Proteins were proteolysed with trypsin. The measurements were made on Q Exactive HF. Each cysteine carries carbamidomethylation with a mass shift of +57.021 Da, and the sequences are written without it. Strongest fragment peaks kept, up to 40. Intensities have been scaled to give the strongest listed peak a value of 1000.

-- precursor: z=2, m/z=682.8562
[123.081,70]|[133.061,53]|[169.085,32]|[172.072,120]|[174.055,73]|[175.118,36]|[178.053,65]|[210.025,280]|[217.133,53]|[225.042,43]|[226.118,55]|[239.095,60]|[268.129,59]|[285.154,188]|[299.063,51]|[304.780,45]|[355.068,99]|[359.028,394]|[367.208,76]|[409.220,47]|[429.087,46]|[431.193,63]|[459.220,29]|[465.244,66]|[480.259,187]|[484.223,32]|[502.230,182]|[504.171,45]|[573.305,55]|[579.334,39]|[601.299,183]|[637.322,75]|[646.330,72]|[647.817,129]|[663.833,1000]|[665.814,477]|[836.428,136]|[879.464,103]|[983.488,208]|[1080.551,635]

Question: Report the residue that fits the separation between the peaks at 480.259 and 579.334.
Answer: The spacing of 99.075 matches valine (V), whose residue mass is 99.068.

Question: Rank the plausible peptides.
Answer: NGIPFGEAVWFK
Est. probability: 99%

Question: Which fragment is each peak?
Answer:
480.259  y3
579.334  y4
836.428  y7
983.488  y8
1080.551  y9
172.072  b2
285.154  b3
268.129  b3-NH3
431.193  internal PFGE
502.230  internal PFGEA
601.299  internal PFGEAV

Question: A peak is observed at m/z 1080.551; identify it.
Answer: It is y9 at m/z 1080.551: the last 9 residues (PFGEAVWFK), charge 1+.

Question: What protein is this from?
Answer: Chlorophyll a-b binding protein, chloroplastic (cabII-2, Q9AXF6), residues 105 to 116 (shared; other genes: 1).

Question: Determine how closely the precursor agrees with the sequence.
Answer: +3.9 ppm, based on a calculated m/z of 682.8535.